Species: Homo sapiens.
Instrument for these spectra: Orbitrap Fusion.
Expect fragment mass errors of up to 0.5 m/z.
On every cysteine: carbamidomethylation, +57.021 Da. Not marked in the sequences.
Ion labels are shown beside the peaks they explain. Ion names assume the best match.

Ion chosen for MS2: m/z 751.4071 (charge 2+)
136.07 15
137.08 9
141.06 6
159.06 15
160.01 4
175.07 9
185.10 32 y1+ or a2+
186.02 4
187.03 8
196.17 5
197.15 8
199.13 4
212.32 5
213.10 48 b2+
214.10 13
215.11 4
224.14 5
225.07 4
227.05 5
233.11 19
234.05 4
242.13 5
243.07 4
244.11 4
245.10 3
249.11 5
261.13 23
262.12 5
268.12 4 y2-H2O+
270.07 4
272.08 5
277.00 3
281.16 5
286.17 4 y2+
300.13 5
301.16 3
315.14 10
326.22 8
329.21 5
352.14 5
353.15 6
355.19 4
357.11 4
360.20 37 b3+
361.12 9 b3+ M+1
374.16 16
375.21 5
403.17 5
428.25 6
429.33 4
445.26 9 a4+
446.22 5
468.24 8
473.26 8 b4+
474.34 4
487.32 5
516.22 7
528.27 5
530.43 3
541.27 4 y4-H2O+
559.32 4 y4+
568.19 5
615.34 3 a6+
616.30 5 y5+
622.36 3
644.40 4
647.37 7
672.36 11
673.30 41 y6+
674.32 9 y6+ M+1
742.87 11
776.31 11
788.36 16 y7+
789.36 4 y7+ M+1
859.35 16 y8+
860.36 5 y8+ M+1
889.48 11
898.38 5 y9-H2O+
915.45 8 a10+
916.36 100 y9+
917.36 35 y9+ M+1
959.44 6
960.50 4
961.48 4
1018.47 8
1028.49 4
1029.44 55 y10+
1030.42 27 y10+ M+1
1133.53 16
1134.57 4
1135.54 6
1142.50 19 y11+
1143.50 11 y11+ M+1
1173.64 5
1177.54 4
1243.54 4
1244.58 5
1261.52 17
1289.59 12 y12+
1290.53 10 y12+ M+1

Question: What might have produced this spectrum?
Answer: VLFLLGADGGCITR(+10)
Estimated confidence: 0.98

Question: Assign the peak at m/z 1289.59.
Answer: m/z 1289.59 is due to y12+, that is, the last 12 residues (FLLGADGGCITR), charge 1+.

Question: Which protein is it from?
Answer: NADH-ubiquinone oxidoreductase 75 kDa subunit, mitochondrial (NDUFS1, P28331), residues 544 to 557.

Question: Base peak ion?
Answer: The peak at m/z 916.36 belongs to y9+, i.e. the last 9 residues (GADGGCITR), charge 1+.